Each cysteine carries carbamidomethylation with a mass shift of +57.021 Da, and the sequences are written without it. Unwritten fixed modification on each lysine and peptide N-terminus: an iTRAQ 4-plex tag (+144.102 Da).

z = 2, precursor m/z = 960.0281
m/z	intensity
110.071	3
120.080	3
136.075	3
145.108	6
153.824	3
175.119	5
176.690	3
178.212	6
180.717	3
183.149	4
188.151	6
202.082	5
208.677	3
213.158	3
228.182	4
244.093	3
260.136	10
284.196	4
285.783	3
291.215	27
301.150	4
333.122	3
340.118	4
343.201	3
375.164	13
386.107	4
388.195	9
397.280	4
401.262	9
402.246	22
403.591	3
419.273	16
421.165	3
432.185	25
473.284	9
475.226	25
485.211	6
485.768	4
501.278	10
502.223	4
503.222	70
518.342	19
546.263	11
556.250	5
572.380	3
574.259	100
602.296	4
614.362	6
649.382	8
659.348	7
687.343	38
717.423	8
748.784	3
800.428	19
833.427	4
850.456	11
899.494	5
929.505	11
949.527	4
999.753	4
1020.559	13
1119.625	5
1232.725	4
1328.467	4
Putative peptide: DDGAAILVAVSNMVQK [0.99]
Modified residues: only the fixed ones
Elemental formula: C77[13C]6H143N21[15N]2O26S
Theoretical neutral mass: 1918.0437 Da
Error: -1.1 ppm
Share of listed intensity explained: 78%
Cleavages seen: 14 of 15
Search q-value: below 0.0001
Organism: Mus musculus
Observed mass: 1918.042 Da
Residues whose order the peaks leave open: S11-N12
Assigned peaks:
110.071	3	unknown
120.080	3	unknown
136.075	3	unknown
145.108	6	cleaved tag
153.824	3	unknown
175.119	5	unknown
176.690	3	unknown
178.212	6	unknown
180.717	3	unknown
183.149	4	unknown
188.151	6	unknown
202.082	5	SN internal
208.677	3	unknown
213.158	3	LV internal
228.182	4	unknown
244.093	3	DGA internal
260.136	10	b1
284.196	4	LVA internal
285.783	3	unknown
291.215	27	y1
301.150	4	VSN internal
333.122	3	SNM internal
340.118	4	unknown
343.201	3	unknown
375.164	13	b2
386.107	4	unknown
388.195	9	unknown
397.280	4	AILV internal
401.262	9	y2-18
402.246	22	y2-17
403.591	3	unknown
419.273	16	y2
421.165	3	unknown
432.185	25	b3
473.284	9	unknown
475.226	25	a4
485.211	6	b4-18
485.768	4	unknown
501.278	10	unknown
502.223	4	unknown
503.222	70	b4
518.342	19	y3
546.263	11	a5
556.250	5	b5-18
572.380	3	unknown
574.259	100	b5
602.296	4	unknown
614.362	6	unknown
649.382	8	y4
659.348	7	a6
687.343	38	b6
717.423	8	unknown
748.784	3	unknown
800.428	19	b7
833.427	4	y6-17
850.456	11	y6
899.494	5	b8
929.505	11	unknown
949.527	4	y7
999.753	4	unknown
1020.559	13	y8
1119.625	5	y9
1232.725	4	y10
1328.467	4	unknown

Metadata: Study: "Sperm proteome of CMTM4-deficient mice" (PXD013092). Biological source: Mus musculus. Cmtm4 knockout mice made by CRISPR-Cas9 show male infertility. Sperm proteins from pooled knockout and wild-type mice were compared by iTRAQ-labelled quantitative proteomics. Sample details: material: sperm; itraq mix: Cmtm4 knockout and wild type. The protein sample was treated with trypsin for digestion. Which instrument? Q Exactive.